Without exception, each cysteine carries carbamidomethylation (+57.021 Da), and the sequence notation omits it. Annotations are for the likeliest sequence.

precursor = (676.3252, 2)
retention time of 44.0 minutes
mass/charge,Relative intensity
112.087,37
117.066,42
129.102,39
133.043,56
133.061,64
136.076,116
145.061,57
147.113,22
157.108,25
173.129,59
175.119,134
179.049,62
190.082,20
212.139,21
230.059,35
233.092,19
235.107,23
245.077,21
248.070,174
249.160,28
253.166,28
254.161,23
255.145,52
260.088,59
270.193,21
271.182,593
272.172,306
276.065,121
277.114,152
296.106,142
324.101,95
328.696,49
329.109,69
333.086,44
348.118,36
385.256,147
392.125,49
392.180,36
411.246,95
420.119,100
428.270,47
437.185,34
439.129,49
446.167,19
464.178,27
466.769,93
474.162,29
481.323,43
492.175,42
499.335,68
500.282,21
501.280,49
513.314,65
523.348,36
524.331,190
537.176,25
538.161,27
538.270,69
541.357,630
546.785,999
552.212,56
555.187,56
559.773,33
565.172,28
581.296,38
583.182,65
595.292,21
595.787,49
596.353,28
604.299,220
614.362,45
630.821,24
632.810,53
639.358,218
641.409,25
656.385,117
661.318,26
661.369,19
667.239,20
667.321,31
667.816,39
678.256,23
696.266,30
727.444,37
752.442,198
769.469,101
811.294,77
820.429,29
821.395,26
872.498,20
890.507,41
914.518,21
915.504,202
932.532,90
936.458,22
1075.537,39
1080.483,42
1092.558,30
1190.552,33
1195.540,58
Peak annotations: {"y1 +R": 175.119, "y2 +P": 272.172, "y3 +R": 428.270, "y4 +I": 541.357, "y5 +D": 656.385, "y5^2": 328.696, "y6 +L": 769.469, "y7 +Y": 932.532, "y7^2": 466.769, "y8 +C": 1092.558, "y8^2": 546.785, "y9^2 +N[Deamidated]": 604.299, "y10^2 +G": 632.810, "b2 +SG": 145.061, "b3 +N[Deamidated]": 260.088, "b4 +C": 420.119, "b5 +Y": 583.182, "b6 +L": 696.266, "b7 +D": 811.294, "b9 +IR": 1080.483, "y1-H2O": 157.108, "y2-H2O": 254.161, "y2-NH3": 255.145, "y3-NH3": 411.246, "y4-H2O": 523.348, "y4-NH3": 524.331, "y5-NH3": 639.358, "y6-NH3": 752.442, "y7-H2O": 914.518, "y7-NH3": 915.504, "y8-NH3": 1075.537, "y8-NH3^2": 538.270, "y9-H2O^2": 595.292, "y9-NH3^2": 595.787, "b5-H2O": 565.172, "b6-H2O": 678.256, "a2": 117.066, "a4": 392.125, "a5": 555.187, "parent-H2O^2": 667.321, "parent-NH3^2": 667.816, "int(N[Deamidated]C-CO)": 248.070, "int(IR)": 270.193, "int(N[Deamidated]C)": 276.065, "int(CY-CO)": 296.106, "int(CY)": 324.101, "int(GN[Deamidated]C)": 333.086, "int(YLD)": 392.180, "int(CYL)": 437.185, "int(N[Deamidated]CY)": 439.129, "int(N[Deamidated]CYL)": 552.212, "imm R-NH3": 112.087, "imm C(cam)": 133.043, "imm Y": 136.076}
Proposed peptide: SGN[Deamidated]CYLDIRPR
Chance of being right: 0.99
PTMs: deamidation on N3
Elemental formula: C56H90N18O19S
Monoisotopic mass: 1350.6350 Da
Error: +0.6 ppm
Share of listed intensity explained: 71%
Backbone bonds with an ion: 10 of 10
Protein: Fibrillin-1 (FBN1, P35555)
Location: 1531-1541

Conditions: Sample from Homo sapiens. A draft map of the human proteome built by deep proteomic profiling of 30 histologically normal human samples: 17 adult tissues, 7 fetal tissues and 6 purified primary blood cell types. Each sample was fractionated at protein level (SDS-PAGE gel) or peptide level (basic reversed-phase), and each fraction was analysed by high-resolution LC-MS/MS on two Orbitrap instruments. Recorded for this sample: clinical group: histologically normal; time: adult; material: testis; extract: basic reversed-phase peptide fractionation; method: basic reversed-phase fractionation, LTQ Orbitrap Elite; fraction: 06. Cleaved with trypsin. Fragmentation method: HCD.